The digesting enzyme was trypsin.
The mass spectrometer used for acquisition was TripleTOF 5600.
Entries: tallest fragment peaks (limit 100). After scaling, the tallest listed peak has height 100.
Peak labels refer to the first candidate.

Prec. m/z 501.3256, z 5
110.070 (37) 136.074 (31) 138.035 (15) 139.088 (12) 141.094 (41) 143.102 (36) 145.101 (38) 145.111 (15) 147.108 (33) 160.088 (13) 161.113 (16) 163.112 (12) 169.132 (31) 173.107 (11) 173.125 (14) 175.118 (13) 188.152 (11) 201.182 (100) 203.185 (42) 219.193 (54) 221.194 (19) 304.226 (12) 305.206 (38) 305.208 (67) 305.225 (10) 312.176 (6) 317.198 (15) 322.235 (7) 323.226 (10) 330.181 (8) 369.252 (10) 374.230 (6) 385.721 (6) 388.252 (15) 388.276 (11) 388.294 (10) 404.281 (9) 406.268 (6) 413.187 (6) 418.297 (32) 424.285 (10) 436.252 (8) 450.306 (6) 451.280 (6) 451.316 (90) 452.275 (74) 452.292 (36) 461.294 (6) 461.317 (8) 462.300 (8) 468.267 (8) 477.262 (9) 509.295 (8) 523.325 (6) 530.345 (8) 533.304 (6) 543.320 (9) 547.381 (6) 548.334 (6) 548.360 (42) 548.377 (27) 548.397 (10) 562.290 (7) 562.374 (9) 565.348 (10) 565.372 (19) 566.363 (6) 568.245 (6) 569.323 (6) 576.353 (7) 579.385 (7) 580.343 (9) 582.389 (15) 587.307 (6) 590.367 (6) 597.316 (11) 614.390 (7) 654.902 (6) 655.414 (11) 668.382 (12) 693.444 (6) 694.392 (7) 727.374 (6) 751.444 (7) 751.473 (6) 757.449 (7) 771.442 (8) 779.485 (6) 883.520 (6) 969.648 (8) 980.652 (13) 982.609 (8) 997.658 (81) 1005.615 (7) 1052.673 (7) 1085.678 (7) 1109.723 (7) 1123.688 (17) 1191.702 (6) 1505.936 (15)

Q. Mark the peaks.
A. y1 +K(itraq8) at 451.316, y2 +P at 548.377, y3 +K(itraq8) at 980.652, y4 +E at 1109.723, y6++ +SI at 655.414, y8 +PV at 1505.936, y9++ +K(itraq8) at 969.648, b1 +(itraq8)-F at 452.275, b2 +L at 565.372, b3 +K(itraq8) at 997.658, a1 at 424.285, tag ion at 305.208

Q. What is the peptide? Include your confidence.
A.
- (itraq8)-FLK(itraq8)PVSIEK(itraq8)PK(itraq8), probability 99%

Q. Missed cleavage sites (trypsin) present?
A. None.

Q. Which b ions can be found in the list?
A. b1, b2 and b3.

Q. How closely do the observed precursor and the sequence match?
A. Using the theoretical m/z of 501.3277, one obtains an error of -4.1 ppm.